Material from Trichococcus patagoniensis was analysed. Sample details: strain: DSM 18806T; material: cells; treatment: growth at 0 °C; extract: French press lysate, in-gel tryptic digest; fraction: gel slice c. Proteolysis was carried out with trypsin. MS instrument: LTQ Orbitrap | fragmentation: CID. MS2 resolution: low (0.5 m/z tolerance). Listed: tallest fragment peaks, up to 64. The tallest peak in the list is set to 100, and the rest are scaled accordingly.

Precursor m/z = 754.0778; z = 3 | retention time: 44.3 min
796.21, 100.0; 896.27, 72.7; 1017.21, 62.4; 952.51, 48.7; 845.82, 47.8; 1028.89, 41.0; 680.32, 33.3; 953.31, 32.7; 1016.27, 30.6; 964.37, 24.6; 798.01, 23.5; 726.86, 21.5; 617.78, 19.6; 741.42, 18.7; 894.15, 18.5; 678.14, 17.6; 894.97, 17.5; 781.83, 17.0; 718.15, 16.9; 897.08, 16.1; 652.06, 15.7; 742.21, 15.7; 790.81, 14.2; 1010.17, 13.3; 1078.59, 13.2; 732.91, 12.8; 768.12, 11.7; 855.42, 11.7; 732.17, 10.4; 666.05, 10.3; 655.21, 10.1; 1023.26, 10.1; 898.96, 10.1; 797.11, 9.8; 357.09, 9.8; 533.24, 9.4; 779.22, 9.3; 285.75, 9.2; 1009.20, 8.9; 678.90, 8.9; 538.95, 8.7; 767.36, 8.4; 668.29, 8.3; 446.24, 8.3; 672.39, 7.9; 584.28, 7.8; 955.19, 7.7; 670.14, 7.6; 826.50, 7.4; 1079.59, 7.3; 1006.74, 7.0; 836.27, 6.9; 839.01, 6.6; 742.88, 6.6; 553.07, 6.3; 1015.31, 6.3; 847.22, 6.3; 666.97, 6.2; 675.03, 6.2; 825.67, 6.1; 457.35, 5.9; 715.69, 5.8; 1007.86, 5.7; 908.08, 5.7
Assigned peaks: 446.24 -> y4, 779.22 -> y7, 836.27 -> y8, 790.81 -> y15(2+), 839.01 -> y16(2+), 1016.27 -> y19(2+), 584.28 -> b5, 952.51 -> b9, 741.42 -> b14(2+), 798.01 -> b15(2+), 826.50 -> b16(2+), 908.08 -> b17(2+), 964.37 -> b18(2+), 1028.89 -> b19(2+), 898.96 -> b17-H2O(2+), 655.21 -> y12(2+) or b12(2+)
Best hit: KTIQIPLSAEDLDGLGYLEGK (high)
Elemental formula: C101H166N24O34
Share of listed intensity explained: 26%
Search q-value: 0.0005
Protein match: Glucose-6-phosphate isomerase (pgi, A0A2T5IJ61)
Position in protein: 336-356
Neutral mass: 2259.212 Da
Order taken from the database: K1-T2, I3-I5, L7-A9, E10-D13, G20-K21